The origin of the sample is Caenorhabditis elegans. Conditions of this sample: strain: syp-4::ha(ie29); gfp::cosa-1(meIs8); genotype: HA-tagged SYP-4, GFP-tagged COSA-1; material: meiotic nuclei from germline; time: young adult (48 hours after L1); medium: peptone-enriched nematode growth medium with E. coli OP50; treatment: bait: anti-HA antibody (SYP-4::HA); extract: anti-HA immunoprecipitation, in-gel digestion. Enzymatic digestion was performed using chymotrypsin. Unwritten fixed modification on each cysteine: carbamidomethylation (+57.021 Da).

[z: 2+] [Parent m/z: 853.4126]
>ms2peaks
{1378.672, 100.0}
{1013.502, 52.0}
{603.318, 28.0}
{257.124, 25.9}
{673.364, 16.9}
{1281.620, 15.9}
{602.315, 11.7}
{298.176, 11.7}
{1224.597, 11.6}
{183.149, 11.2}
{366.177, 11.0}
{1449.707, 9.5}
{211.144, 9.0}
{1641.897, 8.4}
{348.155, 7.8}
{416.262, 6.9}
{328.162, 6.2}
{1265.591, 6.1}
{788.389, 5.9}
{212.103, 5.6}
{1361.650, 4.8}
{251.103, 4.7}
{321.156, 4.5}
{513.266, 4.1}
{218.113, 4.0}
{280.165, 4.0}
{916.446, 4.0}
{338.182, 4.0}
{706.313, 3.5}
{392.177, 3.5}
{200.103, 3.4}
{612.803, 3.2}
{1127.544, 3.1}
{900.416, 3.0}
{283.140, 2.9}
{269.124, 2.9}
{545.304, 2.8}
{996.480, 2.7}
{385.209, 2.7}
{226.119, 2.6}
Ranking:
1) GAQAPGPNPQDQEQRL (99%)
Modifications: none | Error: -4.3 ppm | Explained intensity: 69% | Cleavages seen: 11 of 15 | From protein: WW domain-containing protein (tcer-1, Q95PX7) | Protein positions: 140-155 | Protein's organism: Caenorhabditis elegans | Neutral mass: 1704.811 Da | Order not shown by the fragments: G1-Q3, Q14-L16
Annotated peaks:
1378.67	y_12+
1013.50	y_8+
257.12	b_3+
673.36	y_5+
1281.62	y_11+
1224.60	y_10+
366.18	int PGPN
1449.71	y_13+
416.26	y_3+
328.16	b_4+
788.39	y_6+
212.10	int PN
1361.65	y_12-NH3+
916.45	y_7+
200.10	int AQ
612.80	y_10++
1127.54	y_9+
269.12	int GPN
545.30	y_4+
996.48	y_8-NH3+
226.12	int PQ